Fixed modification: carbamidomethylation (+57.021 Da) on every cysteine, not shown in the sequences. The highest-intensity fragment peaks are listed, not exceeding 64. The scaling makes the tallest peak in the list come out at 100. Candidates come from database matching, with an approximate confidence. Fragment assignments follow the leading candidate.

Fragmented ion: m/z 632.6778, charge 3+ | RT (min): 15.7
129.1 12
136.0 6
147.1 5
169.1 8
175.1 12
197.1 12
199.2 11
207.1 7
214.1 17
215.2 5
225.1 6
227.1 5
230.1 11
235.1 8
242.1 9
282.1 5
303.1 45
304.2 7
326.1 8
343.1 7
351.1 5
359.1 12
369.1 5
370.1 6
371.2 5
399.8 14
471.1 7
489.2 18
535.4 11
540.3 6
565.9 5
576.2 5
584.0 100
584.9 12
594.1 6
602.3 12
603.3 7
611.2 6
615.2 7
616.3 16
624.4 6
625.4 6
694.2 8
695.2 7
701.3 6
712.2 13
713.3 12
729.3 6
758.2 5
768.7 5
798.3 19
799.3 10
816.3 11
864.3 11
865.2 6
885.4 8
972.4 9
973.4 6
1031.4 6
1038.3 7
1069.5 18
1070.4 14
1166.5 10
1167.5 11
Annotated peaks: 175.1 = y1 | 303.1 = y2 | 489.2 = y4 | 602.3 = y5 | 701.3 = y6 | 798.3 = y7 | 399.8 = y7++ | 885.4 = y8 | 972.4 = y9 | 1069.5 = y10 | 535.4 = y10++ | 1166.5 = y11 | 584.0 = y11++ | 242.1 = b2 | 343.1 = b3 | 225.1 = b2-NH3 | 326.1 = b3-NH3 | 611.2 = b6-H2O | 712.2 = b7-H2O | 214.1 = a2 | 799.3 = y7 iso1 | 973.4 = y9 iso1 | 1070.4 = y10 iso1
Proposed peptide: QLTQSATPPSSPVLADKR [very strong]
Modifications: none
Monoisotopic mass: 1895.0112 Da
Matched intensity: 55%
Protein: Polycomb protein Scm (Scm, Q9VHA0)
Location: 540-557
Taxon: Drosophila melanogaster
Precursor neutral mass: 1895.012 Da
Residues the ladder does not order: Q1-L2, Q4-T7, A15-D16

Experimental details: Organisms in this study: Drosophila melanogaster and Homo sapiens. Experimental condition: strain: S2. Cleaved with trypsin. The peptides were measured on Orbitrap Fusion. Expect fragment mass errors of up to 0.5 m/z.